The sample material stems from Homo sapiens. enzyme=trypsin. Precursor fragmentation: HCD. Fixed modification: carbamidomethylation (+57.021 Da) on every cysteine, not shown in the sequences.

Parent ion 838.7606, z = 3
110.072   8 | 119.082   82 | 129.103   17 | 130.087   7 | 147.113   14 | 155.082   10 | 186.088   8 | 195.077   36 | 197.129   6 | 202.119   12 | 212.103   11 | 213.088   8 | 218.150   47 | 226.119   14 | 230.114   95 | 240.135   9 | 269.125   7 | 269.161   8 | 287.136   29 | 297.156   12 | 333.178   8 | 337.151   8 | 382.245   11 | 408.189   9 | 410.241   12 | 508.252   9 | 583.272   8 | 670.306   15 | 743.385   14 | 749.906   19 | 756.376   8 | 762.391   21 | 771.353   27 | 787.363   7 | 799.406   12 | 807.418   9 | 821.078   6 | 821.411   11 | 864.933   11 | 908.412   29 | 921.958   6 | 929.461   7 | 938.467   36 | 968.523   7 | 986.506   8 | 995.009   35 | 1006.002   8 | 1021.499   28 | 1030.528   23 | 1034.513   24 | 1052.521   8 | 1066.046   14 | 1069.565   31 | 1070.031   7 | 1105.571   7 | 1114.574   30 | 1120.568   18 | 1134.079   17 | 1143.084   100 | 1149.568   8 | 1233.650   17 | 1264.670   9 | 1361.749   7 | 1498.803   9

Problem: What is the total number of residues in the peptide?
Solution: Its length is 23 residues.

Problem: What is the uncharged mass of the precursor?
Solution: 2513.260 Da, the result of (m/z minus 1.00728) times 3.

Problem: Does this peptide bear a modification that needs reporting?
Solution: No, none.

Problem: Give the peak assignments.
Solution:
- 147.113: y1 +K
- 218.150: y2 +A
- 333.178: y3 +D
- 583.272: y5 +SY
- 670.306: y6 +S
- 771.353: y7 +T
- 908.412: y8 +H
- 1021.499: y9 +L
- 1120.568: y10 +V
- 1233.650: y11 +L
- 1361.749: y12 +K
- 1498.803: y13 +H
- 749.906: y13++
- 807.418: y14++ +D
- 864.933: y15++ +D
- 938.467: y16++ +F
- 995.009: y17++ +L
- 1030.528: y18++ +A
- 1066.046: y19++ +A
- 1114.574: y20++ +P
- 743.385: y20+++
- 1143.084: y21++ +G
- 762.391: y21+++
- 230.114: b2 +TQ
- 287.136: b3 +G
- 129.103: y1-H2O
- 130.087: y1-NH3
- 929.461: y16-H2O++
- 1105.571: y20-H2O++
- 1134.079: y21-H2O++
- 212.103: b2-H2O
- 213.088: b2-NH3
- 269.125: b3-H2O
- 508.252: b6-H2O
- 202.119: a2
- 155.082: internal GP
- 186.088: internal QG
- 226.119: internal GPA
- 240.135: internal PAA
- 297.156: internal GPAA
- 110.072: imm H

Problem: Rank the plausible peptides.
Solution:
1. TQGPAALFDDHKLVLHTSSYDAK (prob. 99%)